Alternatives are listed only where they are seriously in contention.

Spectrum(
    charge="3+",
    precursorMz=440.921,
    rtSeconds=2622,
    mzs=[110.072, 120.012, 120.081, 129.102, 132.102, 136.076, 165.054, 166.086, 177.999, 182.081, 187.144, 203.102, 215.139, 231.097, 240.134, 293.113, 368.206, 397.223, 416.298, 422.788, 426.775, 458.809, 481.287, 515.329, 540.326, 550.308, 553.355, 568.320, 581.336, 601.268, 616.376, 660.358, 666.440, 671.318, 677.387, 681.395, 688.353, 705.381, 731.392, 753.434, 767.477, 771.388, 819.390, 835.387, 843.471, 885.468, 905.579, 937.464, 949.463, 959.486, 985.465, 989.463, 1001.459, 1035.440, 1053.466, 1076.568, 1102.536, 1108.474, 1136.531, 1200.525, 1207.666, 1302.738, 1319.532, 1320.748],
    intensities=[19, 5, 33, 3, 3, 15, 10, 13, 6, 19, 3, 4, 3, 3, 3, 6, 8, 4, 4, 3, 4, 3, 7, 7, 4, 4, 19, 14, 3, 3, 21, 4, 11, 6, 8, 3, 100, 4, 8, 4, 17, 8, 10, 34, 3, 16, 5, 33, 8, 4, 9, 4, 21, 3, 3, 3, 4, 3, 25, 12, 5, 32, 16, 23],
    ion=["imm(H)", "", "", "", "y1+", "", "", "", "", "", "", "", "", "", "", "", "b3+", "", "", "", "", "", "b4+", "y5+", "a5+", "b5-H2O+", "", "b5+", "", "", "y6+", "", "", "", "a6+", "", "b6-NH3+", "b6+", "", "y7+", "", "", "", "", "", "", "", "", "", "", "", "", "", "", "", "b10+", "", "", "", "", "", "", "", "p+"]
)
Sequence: RPNLSHTGRGIL
Assignment confidence: secure, 99%
Close rivals: none
Modifications: none
Molecular formula: C56H97N21O16
Cleavages seen: 7 of 11
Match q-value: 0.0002
Species: Homo sapiens
Observed mass: 1319.741 Da

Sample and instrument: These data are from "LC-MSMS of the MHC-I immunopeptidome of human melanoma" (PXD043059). Taxonomy: Homo sapiens. Recorded for this sample: extract: MHC class I immunoprecipitated peptides. Which protease was used? None; the peptides were measured undigested. Instrument of acquisition: orbitrap.